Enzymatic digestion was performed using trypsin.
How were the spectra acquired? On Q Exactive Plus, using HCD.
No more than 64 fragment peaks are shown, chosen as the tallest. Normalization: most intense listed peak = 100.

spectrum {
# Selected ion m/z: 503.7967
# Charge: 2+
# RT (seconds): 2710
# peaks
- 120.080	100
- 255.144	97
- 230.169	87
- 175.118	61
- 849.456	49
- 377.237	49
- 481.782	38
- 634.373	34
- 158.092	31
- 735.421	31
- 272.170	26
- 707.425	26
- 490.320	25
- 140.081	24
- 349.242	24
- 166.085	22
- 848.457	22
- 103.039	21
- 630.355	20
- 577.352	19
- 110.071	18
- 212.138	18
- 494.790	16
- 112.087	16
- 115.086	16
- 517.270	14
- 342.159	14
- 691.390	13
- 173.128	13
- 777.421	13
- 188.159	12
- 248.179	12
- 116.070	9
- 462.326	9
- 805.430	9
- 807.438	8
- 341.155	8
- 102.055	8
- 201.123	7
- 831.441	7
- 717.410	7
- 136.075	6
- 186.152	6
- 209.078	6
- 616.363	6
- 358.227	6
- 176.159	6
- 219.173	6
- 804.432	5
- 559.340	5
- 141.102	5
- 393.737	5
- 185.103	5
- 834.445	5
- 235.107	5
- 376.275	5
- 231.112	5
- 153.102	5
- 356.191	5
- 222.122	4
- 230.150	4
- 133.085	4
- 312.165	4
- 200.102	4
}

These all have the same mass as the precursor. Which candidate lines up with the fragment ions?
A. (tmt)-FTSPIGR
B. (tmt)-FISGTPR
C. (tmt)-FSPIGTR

The answer is B. How many b and y ions match? 3 for A, 9 for B and 4 for C.

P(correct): 0.99
Peak assignments: 175.118 (y1); 272.170 (y2); 517.270 (y5); 630.355 (y6); 377.237 (b1); 490.320 (b2); 577.352 (b3); 634.373 (b4); 735.421 (b5); 158.092 (y1-NH3); 255.144 (y2-NH3); 356.191 (y3-NH3); 559.340 (b3-H2O); 616.363 (b4-H2O); 717.410 (b5-H2O); 349.242 (a1); 462.326 (a2); 707.425 (a5); 494.790 (precursor-H2O 2+); 173.128 (int(IS-CO)); 201.123 (int(IS)); 112.087 (imm(R-NH3)); 120.080 (imm(F)); 230.169 (tag ion)